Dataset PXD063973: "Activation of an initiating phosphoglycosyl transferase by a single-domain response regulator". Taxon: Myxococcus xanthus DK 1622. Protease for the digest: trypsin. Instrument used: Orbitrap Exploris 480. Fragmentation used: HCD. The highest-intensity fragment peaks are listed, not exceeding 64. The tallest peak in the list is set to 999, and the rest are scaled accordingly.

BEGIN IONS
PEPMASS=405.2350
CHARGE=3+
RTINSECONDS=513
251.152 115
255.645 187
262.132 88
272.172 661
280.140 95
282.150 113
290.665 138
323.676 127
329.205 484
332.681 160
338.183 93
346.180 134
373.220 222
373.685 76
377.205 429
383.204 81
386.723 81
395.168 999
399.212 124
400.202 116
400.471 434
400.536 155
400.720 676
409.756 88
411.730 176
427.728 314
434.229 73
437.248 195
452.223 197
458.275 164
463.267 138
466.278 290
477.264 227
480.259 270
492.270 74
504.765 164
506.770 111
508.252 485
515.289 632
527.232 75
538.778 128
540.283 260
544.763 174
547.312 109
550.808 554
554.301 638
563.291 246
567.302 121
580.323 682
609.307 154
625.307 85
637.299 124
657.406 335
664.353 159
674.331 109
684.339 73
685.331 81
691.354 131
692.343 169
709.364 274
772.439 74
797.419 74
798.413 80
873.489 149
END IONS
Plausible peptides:
  LAGVTDPEKKR (almost certain, 99%)
Molecular formula: C52H92N16O17 | Cleavages seen: 5 of 10 | Protein: GMP synthase [glutamine-hydrolyzing] (guaA, Q1D5W6) | Protein positions: 291-301 | Taxon: Myxococcus xanthus | Residues whose order the peaks leave open: G3-V4, P7-R11
Assigned peaks: y4-NH3++ at 272.172 | y9++ at 515.289 | y10++ at 550.808 | y5++ at 329.205 | y5+ at 657.406 | y7++ at 437.248 | y7+ at 873.489 | y9-NH3++ at 506.770 | y6++ at 386.723 | y6+ at 772.439